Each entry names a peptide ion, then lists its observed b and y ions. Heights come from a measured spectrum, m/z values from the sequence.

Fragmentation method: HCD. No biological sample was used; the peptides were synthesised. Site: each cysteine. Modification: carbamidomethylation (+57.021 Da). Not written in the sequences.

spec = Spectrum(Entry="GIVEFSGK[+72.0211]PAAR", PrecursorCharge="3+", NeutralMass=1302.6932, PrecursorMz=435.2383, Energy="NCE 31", peakList=[
    (171.113,16,"b2"),
    (175.119,16,"y1"),
    (207.627,14,"y4++"),
    (246.156,5,"y2"),
    (270.181,7,"b3"),
    (307.685,2,"y5++"),
    (317.193,9,"y3"),
    (336.195,1,"y6++"),
    (379.711,1,"y7++"),
    (399.224,7,"b4"),
    (414.246,100,"y4"),
    (453.246,3,"y8++"),
    (494.261,1,"b9++"),
    (517.767,1,"y9++"),
    (546.292,4,"b5"),
    (567.301,1,"y10++"),
    (614.362,2,"y5"),
    (633.324,2,"b6"),
    (671.383,4,"y6"),
    (690.346,1,"b7"),
    (758.416,13,"y7"),
    (890.462,2,"b8"),
    (905.484,8,"y8"),
    (1034.526,1,"y9")
])

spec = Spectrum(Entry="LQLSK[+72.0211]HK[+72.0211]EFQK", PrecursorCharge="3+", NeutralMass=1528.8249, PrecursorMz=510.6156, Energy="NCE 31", peakList=[
    (147.113,72,"y1"),
    (242.150,86,"b2"),
    (275.171,10,"y2"),
    (321.695,3,"b5++"),
    (355.234,36,"b3"),
    (422.240,36,"y3"),
    (442.266,1,"b4"),
    (444.732,20,"y6++"),
    (544.790,9,"y7++"),
    (551.282,25,"y4"),
    (588.306,38,"y8++"),
    (644.848,100,"y9++"),
    (708.878,26,"y10++"),
    (751.398,19,"y5"),
    (888.457,39,"y6"),
    (979.557,1,"b7"),
    (1088.573,4,"y7"),
    (1175.605,5,"y8")
])

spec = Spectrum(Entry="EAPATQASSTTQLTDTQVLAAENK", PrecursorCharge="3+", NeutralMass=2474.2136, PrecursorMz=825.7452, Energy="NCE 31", peakList=[
    (147.113,27,"y1"),
    (201.087,25,"b2"),
    (261.156,69,"y2"),
    (298.140,7,"b3"),
    (369.177,15,"b4"),
    (372.716,1,"y7++"),
    (390.198,30,"y3"),
    (436.745,1,"y8++"),
    (461.235,88,"y4"),
    (470.225,21,"b5"),
    (532.273,100,"y5"),
    (595.307,2,"y11++"),
    (598.283,22,"b6"),
    (645.357,71,"y6"),
    (651.849,3,"y12++"),
    (669.320,25,"b7"),
    (744.425,55,"y7"),
    (756.352,15,"b8"),
    (843.384,11,"b9"),
    (860.442,2,"y16++"),
    (872.484,23,"y8"),
    (944.432,2,"b10"),
    (973.531,41,"y9"),
    (1003.505,2,"y19++"),
    (1045.480,4,"b11"),
    (1088.558,48,"y10"),
    (1089.548,25,"y21++"),
    (1173.538,10,"b12"),
    (1189.606,70,"y11"),
    (1286.622,5,"b13"),
    (1302.690,22,"y12"),
    (1387.670,1,"b14"),
    (1430.749,2,"y13"),
    (1719.876,1,"y16"),
    (1830.872,1,"b18")
])

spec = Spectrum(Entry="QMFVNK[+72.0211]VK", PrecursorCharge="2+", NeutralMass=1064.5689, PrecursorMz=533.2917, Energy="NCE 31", peakList=[
    (147.113,35,"y1"),
    (246.181,20,"y2"),
    (260.106,14,"b2"),
    (330.208,1,"y5++"),
    (403.742,5,"y6++"),
    (407.175,6,"b3"),
    (446.297,24,"y3"),
    (460.239,5,"b7++"),
    (560.340,100,"y4"),
    (659.409,63,"y5"),
    (806.477,90,"y6"),
    (919.471,1,"b7"),
    (937.518,9,"y7")
])

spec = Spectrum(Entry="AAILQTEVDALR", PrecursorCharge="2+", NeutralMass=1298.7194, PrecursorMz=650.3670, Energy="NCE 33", peakList=[
    (143.081,9,"b2"),
    (175.119,21,"y1"),
    (256.166,62,"b3"),
    (288.203,3,"y2"),
    (359.240,27,"y3"),
    (369.250,8,"b4"),
    (466.246,1,"y8++"),
    (474.267,15,"y4"),
    (497.308,2,"b5"),
    (522.788,1,"y9++"),
    (573.336,21,"y5"),
    (598.356,1,"b6"),
    (702.378,27,"y6"),
    (727.398,1,"b7"),
    (803.426,100,"y7"),
    (931.484,77,"y8"),
    (1012.531,1,"b10"),
    (1044.568,68,"y9"),
    (1157.652,5,"y10")
])

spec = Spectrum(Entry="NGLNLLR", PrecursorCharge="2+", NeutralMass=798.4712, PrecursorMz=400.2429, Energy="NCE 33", peakList=[
    (172.072,34,"b2"),
    (175.119,60,"y1"),
    (285.156,16,"b3"),
    (288.203,27,"y2"),
    (401.287,21,"y3"),
    (515.330,100,"y4"),
    (628.414,22,"y5"),
    (685.436,32,"y6")
])

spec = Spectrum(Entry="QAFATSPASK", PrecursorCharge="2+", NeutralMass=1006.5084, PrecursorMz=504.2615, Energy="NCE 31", peakList=[
    (147.113,100,"y1"),
    (200.103,17,"b2"),
    (234.145,17,"y2"),
    (245.137,9,"y5++"),
    (402.235,31,"y4"),
    (404.714,4,"y8++"),
    (489.267,26,"y5"),
    (519.256,2,"b5"),
    (590.314,47,"y6"),
    (661.352,34,"y7"),
    (808.420,44,"y8"),
    (861.410,5,"b9"),
    (879.457,5,"y9")
])

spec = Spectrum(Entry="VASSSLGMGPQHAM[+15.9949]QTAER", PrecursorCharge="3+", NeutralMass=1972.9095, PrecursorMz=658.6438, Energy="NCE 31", peakList=[
    (171.113,52,"b2"),
    (175.119,100,"y1"),
    (258.145,26,"b3"),
    (304.162,9,"y2"),
    (345.177,4,"b4"),
    (375.199,5,"y3"),
    (432.209,7,"b5"),
    (476.246,1,"y4"),
    (480.222,11,"y8++"),
    (544.251,1,"y9++"),
    (545.293,6,"b6"),
    (592.777,23,"y10++"),
    (602.314,14,"b7"),
    (604.305,3,"y5"),
    (621.288,64,"y11++"),
    (686.808,11,"y12++"),
    (715.319,69,"y13++"),
    (751.340,3,"y6"),
    (771.861,8,"y14++"),
    (815.377,20,"y15++"),
    (822.377,12,"y7"),
    (858.893,14,"y16++"),
    (887.429,7,"b10"),
    (902.409,14,"y17++"),
    (937.928,7,"y18++"),
    (959.436,7,"y8"),
    (1015.488,3,"b11"),
    (1087.495,6,"y9")
])

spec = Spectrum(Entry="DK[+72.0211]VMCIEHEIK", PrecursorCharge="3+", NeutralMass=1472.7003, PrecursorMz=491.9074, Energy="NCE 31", peakList=[
    (147.113,100,"y1"),
    (260.197,46,"y2"),
    (316.150,51,"b2"),
    (389.239,6,"y3"),
    (415.219,28,"b3"),
    (526.298,8,"y4"),
    (579.786,4,"y9++"),
    (655.341,19,"y5"),
    (768.425,13,"y6")
])

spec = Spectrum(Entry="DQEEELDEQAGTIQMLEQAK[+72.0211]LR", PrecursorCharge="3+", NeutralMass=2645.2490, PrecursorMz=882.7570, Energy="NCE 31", peakList=[
    (175.119,91,"y1"),
    (244.093,100,"b2"),
    (288.203,73,"y2"),
    (373.135,44,"b3"),
    (488.319,50,"y3"),
    (502.178,48,"b4"),
    (530.795,1,"y8++"),
    (559.356,43,"y4"),
    (631.221,34,"b5"),
    (687.415,100,"y5"),
    (730.401,4,"y12++"),
    (744.305,31,"b6"),
    (816.457,97,"y6"),
    (859.332,22,"b7"),
    (929.541,91,"y7"),
    (988.374,1,"b8"),
    (1060.582,48,"y8"),
    (1116.433,8,"b9"),
    (1137.568,1,"y19++"),
    (1187.470,6,"b10"),
    (1188.641,48,"y9"),
    (1244.491,11,"b11"),
    (1301.725,3,"y10"),
    (1345.539,8,"b12"),
    (1402.772,4,"y11"),
    (1459.794,8,"y12"),
    (1530.831,6,"y13")
])

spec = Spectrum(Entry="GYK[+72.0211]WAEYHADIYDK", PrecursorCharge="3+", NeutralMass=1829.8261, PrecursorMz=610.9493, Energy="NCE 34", peakList=[
    (147.113,75,"y1"),
    (213.105,5,"y3++"),
    (221.092,48,"b2"),
    (262.140,96,"y2"),
    (421.208,100,"b3"),
    (425.203,55,"y3"),
    (431.209,61,"y7++"),
    (512.740,41,"y8++"),
    (538.287,43,"y4"),
    (577.262,20,"y9++"),
    (612.780,79,"y10++"),
    (653.314,43,"y5"),
    (705.820,66,"y11++"),
    (724.351,99,"y6"),
    (805.878,29,"y12++"),
    (861.410,94,"y7"),
    (887.410,9,"y13++"),
    (970.430,6,"b7"),
    (1024.473,59,"y8"),
    (1153.516,55,"y9"),
    (1224.553,93,"y10"),
    (1410.632,14,"y11")
])

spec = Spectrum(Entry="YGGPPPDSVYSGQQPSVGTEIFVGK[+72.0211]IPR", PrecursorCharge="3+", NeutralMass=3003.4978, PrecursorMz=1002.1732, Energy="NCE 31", peakList=[
    (175.119,30,"y1"),
    (221.092,3,"b2"),
    (272.172,90,"y2"),
    (278.114,7,"b3"),
    (371.235,2,"y6++"),
    (375.166,3,"b4"),
    (385.256,22,"y3"),
    (472.219,15,"b5"),
    (569.272,5,"b6"),
    (585.372,7,"y4"),
    (616.356,2,"y10++"),
    (642.393,100,"y5"),
    (684.299,11,"b7"),
    (741.462,44,"y6"),
    (771.331,12,"b8"),
    (786.443,31,"y14++"),
    (870.399,26,"b9"),
    (888.530,93,"y7"),
    (986.529,3,"y18++"),
    (1001.614,47,"y8"),
    (1033.463,11,"b10"),
    (1120.495,13,"b11"),
    (1130.657,18,"y9"),
    (1231.704,17,"y10"),
    (1267.150,2,"y23++"),
    (1288.726,42,"y11"),
    (1305.575,17,"b13"),
    (1310.632,4,"b25++"),
    (1315.677,1,"y24++"),
    (1387.794,10,"y12"),
    (1433.633,46,"b14"),
    (1474.826,10,"y13"),
    (1571.879,33,"y14"),
    (1716.786,5,"b17")
])